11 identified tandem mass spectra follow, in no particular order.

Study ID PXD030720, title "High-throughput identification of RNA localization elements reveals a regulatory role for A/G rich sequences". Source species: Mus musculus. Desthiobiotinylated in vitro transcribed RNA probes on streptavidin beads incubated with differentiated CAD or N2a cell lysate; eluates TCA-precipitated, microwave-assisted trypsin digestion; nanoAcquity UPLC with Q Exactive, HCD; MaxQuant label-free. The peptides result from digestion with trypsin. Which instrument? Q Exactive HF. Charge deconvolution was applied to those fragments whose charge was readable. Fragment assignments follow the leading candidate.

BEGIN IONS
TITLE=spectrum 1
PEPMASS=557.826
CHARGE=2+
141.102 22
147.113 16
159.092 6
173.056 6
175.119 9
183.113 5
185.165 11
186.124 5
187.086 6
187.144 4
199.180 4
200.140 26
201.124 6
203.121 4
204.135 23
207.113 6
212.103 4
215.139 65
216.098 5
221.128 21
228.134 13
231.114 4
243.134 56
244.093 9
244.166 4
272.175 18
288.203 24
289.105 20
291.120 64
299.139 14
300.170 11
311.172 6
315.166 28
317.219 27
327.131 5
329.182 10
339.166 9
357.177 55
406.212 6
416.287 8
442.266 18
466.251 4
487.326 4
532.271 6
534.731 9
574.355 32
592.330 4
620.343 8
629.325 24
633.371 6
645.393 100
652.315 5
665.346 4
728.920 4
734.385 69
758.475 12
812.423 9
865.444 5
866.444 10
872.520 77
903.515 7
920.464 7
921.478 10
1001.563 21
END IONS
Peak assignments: 147.113 (y1) | 186.124 (y2-H2O) | 200.140 (NI-CO internal) | 204.135 (y2) | 215.139 (a2) | 216.098 (EN-CO internal) | 228.134 (NI internal) | 243.134 (b2) | 244.093 (EN internal) | 244.166 (y5++) | 317.219 (y3) | 329.182 (a3) | 339.166 (b3-H2O) | 357.177 (b3) | 416.287 (y4) | 487.326 (y5) | 574.355 (y6) | 645.393 (y7) | 758.475 (y8) | 872.520 (y9) | 1001.563 (y10)
Top hit: IENIASAVLGK
Conf.: high, 99%
Alternative assignments: none in contention
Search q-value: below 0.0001
Source protein: 5'-3' exoribonuclease 1 (Xrn1, P97789)
Stretches of unproven order: none

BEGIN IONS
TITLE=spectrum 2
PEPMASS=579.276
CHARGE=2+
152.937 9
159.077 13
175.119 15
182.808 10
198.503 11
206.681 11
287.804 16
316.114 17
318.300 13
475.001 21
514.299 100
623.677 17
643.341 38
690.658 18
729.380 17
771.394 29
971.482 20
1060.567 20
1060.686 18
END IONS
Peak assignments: 159.077 (a2) | 175.119 (y1) | 316.114 (b3) | 514.299 (y4) | 643.341 (y5) | 771.394 (y6) | 971.482 (y8)
Top hit: ADEAQEPLER
Conf.: high, 99%
Alternative assignments: none in contention
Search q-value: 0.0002
Source protein: Ribonuclease H2 subunit C (Rnaseh2c, Q9CQ18)
Stretches of unproven order: A1-D2, P7-E9

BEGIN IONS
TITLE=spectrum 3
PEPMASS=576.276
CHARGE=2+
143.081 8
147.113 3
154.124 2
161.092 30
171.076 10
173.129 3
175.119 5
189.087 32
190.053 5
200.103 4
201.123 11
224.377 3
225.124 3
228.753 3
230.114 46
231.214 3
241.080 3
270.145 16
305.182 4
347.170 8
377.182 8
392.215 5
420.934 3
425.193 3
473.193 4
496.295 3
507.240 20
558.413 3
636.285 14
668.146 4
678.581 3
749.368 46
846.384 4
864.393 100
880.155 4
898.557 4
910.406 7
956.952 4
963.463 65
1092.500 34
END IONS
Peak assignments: 147.113 (y1) | 161.092 (a2) | 171.076 (b2-H2O) | 189.087 (b2) | 201.123 (y2-NH3) | 270.145 (b3-H2O) | 305.182 (y3) | 392.215 (y4) | 507.240 (y5) | 636.285 (y6) | 749.368 (y7) | 846.384 (y8-H2O) | 864.393 (y8) | 963.463 (y9)
Top hit: STVDLEDSSAK
Conf.: high, 99%
Alternative assignments: none in contention
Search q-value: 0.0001
Source protein: Biorientation of chromosomes in cell division protein 1-like 1 (Bod1l, E9Q6J5)
Stretches of unproven order: S1-T2, S9-A10

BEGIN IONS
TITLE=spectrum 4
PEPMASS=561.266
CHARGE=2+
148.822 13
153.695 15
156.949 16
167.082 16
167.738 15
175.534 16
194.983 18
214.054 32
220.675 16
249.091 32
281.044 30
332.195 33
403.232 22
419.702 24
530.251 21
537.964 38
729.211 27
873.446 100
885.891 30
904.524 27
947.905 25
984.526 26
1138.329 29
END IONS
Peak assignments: 249.091 (b2) | 332.195 (y3) | 403.232 (y4) | 873.446 (y9)
Top hit: TM[Oxidation]EQAAAAANK
Conf.: fairly high, 90%
Alternative assignments: none in contention
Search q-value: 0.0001
Source protein: U2 small nuclear ribonucleoprotein B'' (Snrpb2, Q9CQI7)
Stretches of unproven order: T1-M2, E3-A7, A9-K11

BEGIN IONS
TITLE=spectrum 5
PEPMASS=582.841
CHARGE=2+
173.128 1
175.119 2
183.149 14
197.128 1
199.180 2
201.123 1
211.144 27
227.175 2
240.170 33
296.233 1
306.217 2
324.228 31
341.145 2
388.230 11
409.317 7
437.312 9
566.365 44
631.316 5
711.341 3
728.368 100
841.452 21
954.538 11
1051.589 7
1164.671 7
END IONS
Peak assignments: 175.119 (y1) | 183.149 (a2) | 199.180 (IL-CO internal) | 211.144 (b2) | 227.175 (IL internal) | 296.233 (a3) | 306.217 (b3-H2O) | 324.228 (b3) | 341.145 (PGAD internal) | 388.230 (y4) | 409.317 (a4) | 437.312 (b4) | 631.316 (y7) | 711.341 (y8-NH3) | 728.368 (y8) | 841.452 (y9) | 954.538 (y10) | 1051.589 (y11) | 1164.671 (p)
Top hit: LPILPGADVGGR
Conf.: high, 99%
Alternative assignments: none in contention
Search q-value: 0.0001
Stretches of unproven order: G6-D8, V9-G11

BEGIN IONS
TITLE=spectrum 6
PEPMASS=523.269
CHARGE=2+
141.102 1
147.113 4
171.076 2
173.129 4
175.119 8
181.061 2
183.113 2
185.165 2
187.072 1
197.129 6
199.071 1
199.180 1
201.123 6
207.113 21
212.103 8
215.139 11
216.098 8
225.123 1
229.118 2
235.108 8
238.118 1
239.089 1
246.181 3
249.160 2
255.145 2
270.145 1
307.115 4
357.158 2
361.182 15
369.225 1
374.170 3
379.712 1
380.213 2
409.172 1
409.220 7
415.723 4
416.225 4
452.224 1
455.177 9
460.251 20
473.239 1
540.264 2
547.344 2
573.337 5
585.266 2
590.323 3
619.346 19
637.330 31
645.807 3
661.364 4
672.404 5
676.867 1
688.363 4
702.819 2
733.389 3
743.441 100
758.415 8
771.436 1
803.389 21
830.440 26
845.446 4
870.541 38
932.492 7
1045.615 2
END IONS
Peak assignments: 147.113 (y1) | 199.071 (b2-NH3) | 216.098 (b2) | 246.181 (y2) | 415.723 (y7++) | 619.346 (y5) | 733.389 (y6) | 830.440 (y7)
Top hit: TNPNPFEVK
Conf.: fairly high, 90%
Alternative assignments: none in contention
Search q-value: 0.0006
Source protein: Nucleolar protein 14 (Nop14, Q8R3N1)
Stretches of unproven order: T1-N2, P5-E7

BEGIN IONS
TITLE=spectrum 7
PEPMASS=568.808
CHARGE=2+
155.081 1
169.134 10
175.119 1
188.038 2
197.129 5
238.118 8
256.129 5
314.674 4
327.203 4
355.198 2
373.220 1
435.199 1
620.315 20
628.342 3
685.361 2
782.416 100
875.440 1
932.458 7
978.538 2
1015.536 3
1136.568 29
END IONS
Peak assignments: 155.081 (PG internal) | 169.134 (PV-CO internal) | 175.119 (y1) | 197.129 (PV internal) | 238.118 (b3-H2O) | 256.129 (b3) | 314.674 (y6++) | 327.203 (a4) | 355.198 (b4) | 373.220 (y3) | 628.342 (y6) | 685.361 (y7) | 782.416 (y8) | 978.538 (y10)
Top hit: ASPVPGPGTPTR
Conf.: high, 99%
Alternative assignments: none in contention
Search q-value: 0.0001
Source protein: TBC1 domain family member 10B (Tbc1d10b, Q8BHL3)
Stretches of unproven order: A1-S2, P7-T9, P10-T11

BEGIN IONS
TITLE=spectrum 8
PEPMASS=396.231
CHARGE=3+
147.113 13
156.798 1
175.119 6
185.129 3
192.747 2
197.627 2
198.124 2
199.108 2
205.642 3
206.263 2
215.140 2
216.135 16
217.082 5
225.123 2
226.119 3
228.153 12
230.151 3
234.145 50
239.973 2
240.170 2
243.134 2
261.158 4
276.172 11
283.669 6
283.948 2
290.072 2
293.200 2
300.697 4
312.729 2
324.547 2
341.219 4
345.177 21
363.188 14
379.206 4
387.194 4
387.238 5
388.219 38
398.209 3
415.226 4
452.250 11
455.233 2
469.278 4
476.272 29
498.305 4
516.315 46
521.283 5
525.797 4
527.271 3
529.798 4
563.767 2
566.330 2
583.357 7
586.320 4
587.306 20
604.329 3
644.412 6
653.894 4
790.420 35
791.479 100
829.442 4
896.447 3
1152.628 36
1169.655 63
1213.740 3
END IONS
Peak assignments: 147.113 (y1) | 216.135 (y2-H2O) | 228.153 (b4++) | 234.145 (y2) | 240.170 (b2-NH3) | 283.669 (b5-NH3++) | 341.219 (b3-NH3) | 345.177 (y3-H2O) | 363.188 (y3) | 415.226 (y7++) | 476.272 (y4) | 521.283 (y9-NH3++) | 529.798 (y9++) | 566.330 (b5-NH3) | 583.357 (b5) | 586.320 (y5-H2O) | 587.306 (y5-NH3) | 604.329 (y5) | 829.442 (y7)
Top hit: KKTPQQLESK
Conf.: high, 99%
Alternative assignments: none in contention
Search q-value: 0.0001
Source protein: Eukaryotic translation initiation factor 5B (Eif5b, Q05D44)
Stretches of unproven order: K2-T3

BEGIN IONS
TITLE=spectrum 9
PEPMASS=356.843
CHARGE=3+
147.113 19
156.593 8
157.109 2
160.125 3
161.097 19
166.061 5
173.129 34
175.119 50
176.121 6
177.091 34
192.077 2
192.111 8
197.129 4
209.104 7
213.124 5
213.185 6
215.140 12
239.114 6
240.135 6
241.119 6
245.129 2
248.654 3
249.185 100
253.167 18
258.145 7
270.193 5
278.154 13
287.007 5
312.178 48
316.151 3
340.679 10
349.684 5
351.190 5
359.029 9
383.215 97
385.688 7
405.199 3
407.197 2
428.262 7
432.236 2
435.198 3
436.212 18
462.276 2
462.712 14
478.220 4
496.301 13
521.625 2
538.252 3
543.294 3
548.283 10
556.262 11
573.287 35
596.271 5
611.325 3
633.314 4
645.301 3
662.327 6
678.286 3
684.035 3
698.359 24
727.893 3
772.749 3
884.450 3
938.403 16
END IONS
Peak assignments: 147.113 (y1) | 253.167 (b2-NH3) | 270.193 (b2) | 278.154 (y2) | 407.197 (y3) | 478.220 (y7++) | 548.283 (b4) | 645.301 (b5-NH3) | 662.327 (b5) | 938.403 (y7-NH3)
Top hit: IRYDNEMK
Conf.: fairly high, 90%
Alternative assignments: none in contention
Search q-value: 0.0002
Source protein: Transcription factor A, mitochondrial (Tfam, P40630)
Stretches of unproven order: Y3-D4

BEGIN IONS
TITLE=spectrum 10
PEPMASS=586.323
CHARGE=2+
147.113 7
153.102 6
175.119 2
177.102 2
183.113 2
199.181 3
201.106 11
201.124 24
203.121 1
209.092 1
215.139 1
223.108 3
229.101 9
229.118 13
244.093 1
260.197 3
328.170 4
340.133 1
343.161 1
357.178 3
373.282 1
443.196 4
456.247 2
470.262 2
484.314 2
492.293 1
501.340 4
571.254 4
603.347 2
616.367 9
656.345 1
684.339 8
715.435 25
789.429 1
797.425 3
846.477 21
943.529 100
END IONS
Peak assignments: 147.113 (y1) | 201.106 (PM-CO internal) | 201.124 (a2) | 229.101 (PM internal) | 229.118 (b2) | 244.093 (DQ internal) | 260.197 (y2) | 328.170 (PMV internal) | 343.161 (VDQ internal) | 357.178 (DQL internal) | 373.282 (y3) | 443.196 (PMVD internal) | 456.247 (VDQL internal) | 470.262 (DQLL internal) | 484.314 (y4-NH3) | 501.340 (y4) | 571.254 (PMVDQ internal) | 616.367 (y5) | 684.339 (PMVDQL internal) | 715.435 (y6) | 846.477 (y7) | 943.529 (y8)
Top hit: VEPMVDQLLK
Conf.: high, 99%
Alternative assignments: none in contention
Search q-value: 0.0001
Source protein: Isoleucine--tRNA ligase, cytoplasmic (Iars1, Q8BU30)
Stretches of unproven order: V1-E2

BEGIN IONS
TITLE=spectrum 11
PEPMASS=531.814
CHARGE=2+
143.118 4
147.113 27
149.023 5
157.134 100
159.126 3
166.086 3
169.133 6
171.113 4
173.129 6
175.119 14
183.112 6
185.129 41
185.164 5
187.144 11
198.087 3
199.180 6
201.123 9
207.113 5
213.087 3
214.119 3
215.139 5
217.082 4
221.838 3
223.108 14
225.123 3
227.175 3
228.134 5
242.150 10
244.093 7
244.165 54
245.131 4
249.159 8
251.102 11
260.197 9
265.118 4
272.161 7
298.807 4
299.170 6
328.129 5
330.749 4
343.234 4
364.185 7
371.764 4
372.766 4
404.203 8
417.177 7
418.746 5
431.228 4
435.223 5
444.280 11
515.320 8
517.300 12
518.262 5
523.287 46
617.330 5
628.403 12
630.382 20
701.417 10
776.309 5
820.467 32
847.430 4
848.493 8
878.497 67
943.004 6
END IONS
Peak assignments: 147.113 (y1) | 157.134 (a2) | 173.129 (IS-CO internal) | 183.112 (IS-H2O internal) | 185.129 (b2) | 201.123 (IS internal) | 223.108 (SY-CO internal) | 244.165 (y2) | 249.159 (y5-H2O++) | 251.102 (SY internal) | 272.161 (b3) | 343.234 (y3) | 364.185 (ISY internal) | 435.223 (b4) | 444.280 (y4) | 515.320 (y5) | 628.403 (y6) | 878.497 (y8)
Top hit: AISYLATVPK
Conf.: high, 99%
Alternative assignments: none in contention
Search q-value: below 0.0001
Source protein: DnaJ homolog subfamily C member 25 (Dnajc25, A2ALW5)
Stretches of unproven order: A1-I2